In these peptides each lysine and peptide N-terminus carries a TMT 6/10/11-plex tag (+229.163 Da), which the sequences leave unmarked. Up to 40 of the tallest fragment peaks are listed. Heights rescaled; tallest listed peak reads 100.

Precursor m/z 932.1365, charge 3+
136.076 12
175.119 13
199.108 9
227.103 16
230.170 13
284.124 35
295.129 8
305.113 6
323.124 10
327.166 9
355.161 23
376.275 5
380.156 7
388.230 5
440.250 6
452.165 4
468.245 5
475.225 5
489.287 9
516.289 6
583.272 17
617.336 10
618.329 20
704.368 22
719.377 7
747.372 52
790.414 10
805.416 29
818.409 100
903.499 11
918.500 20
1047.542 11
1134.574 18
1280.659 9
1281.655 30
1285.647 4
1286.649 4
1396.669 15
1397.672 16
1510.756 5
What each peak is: 175.119 (y1 +R), 388.230 (y3 +NV), 516.289 (y4 +Q), 617.336 (y5 +T), 704.368 (y6 +S), 805.416 (y7 +T), 918.500 (y8 +L), 1047.542 (y9 +E), 1134.574 (y10 +S), 1396.669 (y12 +DF), 489.287 (b3 +TSA), 618.329 (b4 +E), 747.372 (b5 +E), 818.409 (b6 +A), 1285.647 (b11), 719.377 (a5), 790.414 (a6), 199.108 (int. PE-CO), 227.103 (int. PE), 284.124 (int. PEG), 355.161 (int. PEGA), 468.245 (int. PEGAI), 583.272 (int. PEGAID), 230.170 (cleaved tag), 1286.649 (b11 M+1), 1397.672 (y12 M+1)
Peptide call: TSAEEALPEGAIDFSELTSTQNVR 0.99
Mods: only the fixed ones
Monoisotopic mass: 2793.3871 Da
Share of listed intensity explained: 79%
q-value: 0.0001
Source protein: Luciferin 4-monooxygenase (pdgy, Q9VXZ8)
Location: 207-230
Measured neutral mass: 2793.388 Da
Stretches of unproven order: T1-A3, L7-A11, D13-F14, N22-V23

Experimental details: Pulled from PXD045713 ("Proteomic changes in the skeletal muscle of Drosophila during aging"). Origin (species): Drosophila melanogaster. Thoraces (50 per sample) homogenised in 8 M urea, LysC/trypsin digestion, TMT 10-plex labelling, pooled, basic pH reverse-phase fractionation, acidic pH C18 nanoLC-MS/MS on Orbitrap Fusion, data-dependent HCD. Sample details: run type: fraction series; strain: w1118; material: thorax (skeletal muscle), male; mixed conditions: age 1 week and 8 weeks; fraction: 6. Digestion protease: trypsin. Fragment spectra were generated by HCD and measured on Orbitrap Fusion.